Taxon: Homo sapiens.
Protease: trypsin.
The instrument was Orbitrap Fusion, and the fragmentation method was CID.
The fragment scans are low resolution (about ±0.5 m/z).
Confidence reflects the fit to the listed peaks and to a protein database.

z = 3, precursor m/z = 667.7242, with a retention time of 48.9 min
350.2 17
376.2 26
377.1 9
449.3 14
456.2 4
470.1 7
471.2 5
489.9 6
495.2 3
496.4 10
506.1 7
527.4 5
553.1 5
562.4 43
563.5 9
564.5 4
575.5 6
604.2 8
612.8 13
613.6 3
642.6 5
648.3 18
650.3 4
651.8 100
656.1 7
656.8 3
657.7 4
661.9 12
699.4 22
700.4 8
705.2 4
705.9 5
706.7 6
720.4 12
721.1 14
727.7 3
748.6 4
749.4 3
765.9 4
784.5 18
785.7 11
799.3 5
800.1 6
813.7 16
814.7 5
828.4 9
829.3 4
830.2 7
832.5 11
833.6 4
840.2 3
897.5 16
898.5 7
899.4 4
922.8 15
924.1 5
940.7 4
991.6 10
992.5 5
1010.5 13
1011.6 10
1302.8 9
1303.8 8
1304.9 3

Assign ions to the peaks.
* 651.8 = b9(2+)
* 562.4 = y2
* 376.2 = y1
* 699.4 = y3
* 784.5 = b5
* 350.2 = y3(2+)
* 813.7 = b11(2+)
* 897.5 = b6
* 449.3 = b6(2+) or y8(3+)
* 661.9 = parent-H2O(3+)
* 720.4 = b10(2+)
* 785.7 = b5 13C
* 991.6 = y5
* 496.4 = y5(2+)
* 1302.8 = b9
* 828.4 = y4
* 377.1 = y1 13C
* 563.5 = y2 13C
* 700.4 = y3 13C
* 1303.8 = b9 13C
* 898.5 = b6 13C
* 553.1 = y6(2+)
* 527.4 = b3
* 992.5 = y5 13C
* 829.3 = y4 13C
* 456.2 = b2

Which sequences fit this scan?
{"(+229.16)-LIAEQLLYEHWK(+229.16)": "very high"}

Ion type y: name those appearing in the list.
y1, y2, y3, y4, y5 and y6.

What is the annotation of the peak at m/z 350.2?
m/z 350.2 represents y3(2+), namely the last 3 residues (HWK), charge 2+.